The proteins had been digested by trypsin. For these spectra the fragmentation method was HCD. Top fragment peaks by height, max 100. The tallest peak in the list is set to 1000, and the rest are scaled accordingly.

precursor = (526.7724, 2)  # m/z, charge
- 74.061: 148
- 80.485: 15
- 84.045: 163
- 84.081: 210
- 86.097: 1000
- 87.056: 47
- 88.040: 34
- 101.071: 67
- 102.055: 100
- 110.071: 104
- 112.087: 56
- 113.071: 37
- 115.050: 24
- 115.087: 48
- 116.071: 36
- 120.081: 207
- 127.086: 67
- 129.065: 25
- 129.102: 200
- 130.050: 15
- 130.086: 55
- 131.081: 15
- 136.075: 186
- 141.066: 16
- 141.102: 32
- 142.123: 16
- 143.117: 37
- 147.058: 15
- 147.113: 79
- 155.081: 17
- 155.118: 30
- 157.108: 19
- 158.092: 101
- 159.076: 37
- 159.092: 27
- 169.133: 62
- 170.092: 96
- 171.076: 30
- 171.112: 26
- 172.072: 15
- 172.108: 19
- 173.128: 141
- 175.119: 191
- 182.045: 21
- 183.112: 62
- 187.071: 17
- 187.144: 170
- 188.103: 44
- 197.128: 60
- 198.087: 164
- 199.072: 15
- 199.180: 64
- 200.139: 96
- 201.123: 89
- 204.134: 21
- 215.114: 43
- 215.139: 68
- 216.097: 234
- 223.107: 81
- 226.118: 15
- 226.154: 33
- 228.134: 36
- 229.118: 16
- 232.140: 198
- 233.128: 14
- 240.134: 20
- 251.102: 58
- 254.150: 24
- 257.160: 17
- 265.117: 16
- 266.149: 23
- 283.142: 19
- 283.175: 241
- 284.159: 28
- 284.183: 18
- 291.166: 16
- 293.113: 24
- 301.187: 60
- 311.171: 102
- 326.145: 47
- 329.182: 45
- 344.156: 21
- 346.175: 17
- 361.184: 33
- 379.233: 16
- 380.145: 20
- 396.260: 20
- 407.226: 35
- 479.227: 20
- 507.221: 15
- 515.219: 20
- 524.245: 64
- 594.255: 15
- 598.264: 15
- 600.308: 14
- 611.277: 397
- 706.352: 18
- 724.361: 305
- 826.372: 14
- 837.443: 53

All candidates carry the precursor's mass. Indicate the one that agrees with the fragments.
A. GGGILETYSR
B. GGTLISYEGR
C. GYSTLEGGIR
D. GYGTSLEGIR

B; GGTLISYEGR.

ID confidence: near certain
Fragment assignments:
74.06: T immonium
84.05: E-H2O immonium
86.10: L/I immonium
87.06: a2
102.06: E immonium
112.09: R-NH3 immonium
115.05: b2
131.08: internal GT-CO
136.08: Y immonium
141.07: internal GT-H2O
157.11: y1-H2O
158.09: y1-NH3
159.08: internal GT
173.13: internal IS-CO
175.12: y1
183.11: internal IS-H2O
187.07: internal EG
187.14: internal TL-CO
188.10: a3
197.13: internal TL-H2O
198.09: b3-H2O
201.12: internal IS
215.11: y2-NH3
215.14: internal TL
216.10: b3
223.11: internal SY-CO
232.14: y2
251.10: internal SY
265.12: internal YE-CO
293.11: internal YE
301.19: a4
311.17: b4-H2O
329.18: b4
344.16: y3-NH3
361.18: y3
380.15: internal SYE
507.22: y4-NH3
524.25: y4
594.26: y5-NH3
611.28: y5
706.35: y6-H2O
724.36: y6
837.44: y7